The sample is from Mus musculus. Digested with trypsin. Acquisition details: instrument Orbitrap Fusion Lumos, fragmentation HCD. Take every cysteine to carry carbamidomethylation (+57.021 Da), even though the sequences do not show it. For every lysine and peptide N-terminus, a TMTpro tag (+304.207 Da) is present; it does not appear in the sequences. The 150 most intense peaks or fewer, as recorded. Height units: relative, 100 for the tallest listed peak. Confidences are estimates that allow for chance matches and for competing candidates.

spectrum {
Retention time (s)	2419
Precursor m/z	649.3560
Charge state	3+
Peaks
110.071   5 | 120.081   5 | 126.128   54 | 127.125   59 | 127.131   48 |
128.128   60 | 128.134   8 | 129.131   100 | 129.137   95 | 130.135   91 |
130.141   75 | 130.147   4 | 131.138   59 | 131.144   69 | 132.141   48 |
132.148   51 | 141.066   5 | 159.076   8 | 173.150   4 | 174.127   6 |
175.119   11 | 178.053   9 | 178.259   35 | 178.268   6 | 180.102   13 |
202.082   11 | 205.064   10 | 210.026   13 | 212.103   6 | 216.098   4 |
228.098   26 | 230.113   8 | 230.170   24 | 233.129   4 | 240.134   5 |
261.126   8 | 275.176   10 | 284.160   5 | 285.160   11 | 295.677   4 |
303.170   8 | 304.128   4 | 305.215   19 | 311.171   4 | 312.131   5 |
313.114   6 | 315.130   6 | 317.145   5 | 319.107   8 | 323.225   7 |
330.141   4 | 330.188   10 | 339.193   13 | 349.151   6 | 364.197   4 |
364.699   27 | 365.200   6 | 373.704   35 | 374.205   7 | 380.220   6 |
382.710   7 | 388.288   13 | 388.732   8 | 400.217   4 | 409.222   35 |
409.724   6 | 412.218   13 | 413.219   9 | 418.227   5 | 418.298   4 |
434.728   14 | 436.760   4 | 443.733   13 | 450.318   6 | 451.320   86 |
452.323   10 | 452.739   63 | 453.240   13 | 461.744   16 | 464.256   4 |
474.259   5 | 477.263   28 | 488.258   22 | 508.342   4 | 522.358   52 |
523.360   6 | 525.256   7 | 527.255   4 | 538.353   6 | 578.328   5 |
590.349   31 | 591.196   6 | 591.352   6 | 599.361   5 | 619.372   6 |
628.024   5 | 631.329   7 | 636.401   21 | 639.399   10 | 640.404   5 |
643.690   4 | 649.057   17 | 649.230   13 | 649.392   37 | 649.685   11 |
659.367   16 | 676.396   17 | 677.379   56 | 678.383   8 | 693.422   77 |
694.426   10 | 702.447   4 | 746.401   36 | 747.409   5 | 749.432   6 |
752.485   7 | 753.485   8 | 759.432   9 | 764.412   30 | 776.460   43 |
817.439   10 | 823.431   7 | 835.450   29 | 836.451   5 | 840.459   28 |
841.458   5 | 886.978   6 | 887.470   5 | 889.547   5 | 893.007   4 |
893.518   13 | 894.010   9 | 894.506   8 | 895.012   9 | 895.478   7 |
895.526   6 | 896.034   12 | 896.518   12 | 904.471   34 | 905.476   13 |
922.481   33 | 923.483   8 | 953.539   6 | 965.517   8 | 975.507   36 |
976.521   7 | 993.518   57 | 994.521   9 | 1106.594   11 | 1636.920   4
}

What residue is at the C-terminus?
Residue: lysine (K).

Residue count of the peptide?
The peptide has 14 residues.

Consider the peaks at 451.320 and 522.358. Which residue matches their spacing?
The distance between the peaks is 71.038, which fits the residue mass of alanine (A), 71.037.

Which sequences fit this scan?
GDLSSASAIM[+15.9949]GNAK
Reliability: confident, 99%

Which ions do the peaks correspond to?
tag reporter = 126.128 | tag reporter = 127.125 | tag reporter = 127.131 | tag reporter = 128.128 | tag reporter = 128.134 | tag reporter = 129.131 | tag reporter = 129.137 | tag reporter = 130.135 | tag reporter = 130.141 | tag reporter = 130.147 | tag reporter = 131.138 | tag reporter = 131.144 | tag reporter = 132.141 | tag reporter = 132.148 | int(SA-H2O) = 141.066 | int(SA) = 159.076 | int(M[+15.9949]G) = 205.064 | int(ASA-H2O) = 212.103 | int(ASA) = 230.113 | int(IM[+15.9949]) = 261.126 | intact tag = 305.215 | int(SASA) = 317.145 | int(M[+15.9949]GN) = 319.107 | y5-NH3++ = 412.218 | y1 = 451.320 | y1 isotope = 452.323 | b2 = 477.263 | y2 = 522.358 | y2 isotope = 523.360 | b3 = 590.349 | b3 isotope = 591.352 | y3-NH3 = 619.372 | precursor-CH4SO+++ = 628.024 | y3 = 636.401 | b4-H2O = 659.367 | y4-NH3 = 676.396 | b4 = 677.379 | b4 isotope = 678.383 | y4 = 693.422 | y4 isotope = 694.426 | b5-H2O = 746.401 | b5-H2O isotope = 747.409 | b5 = 764.412 | y5-CH4SO = 776.460 | b6-H2O = 817.439 | y5-NH3 = 823.431 | b6 = 835.450 | b6 isotope = 836.451 | y5 = 840.459 | y5 isotope = 841.458 | y6-CH4SO = 889.547 | b7-H2O = 904.471 | b7-H2O isotope = 905.476 | b7 = 922.481 | b7 isotope = 923.483 | y6 = 953.539 | a8 = 965.517 | b8-H2O = 975.507 | b8 = 993.518 | b8 isotope = 994.521 | b9 = 1106.594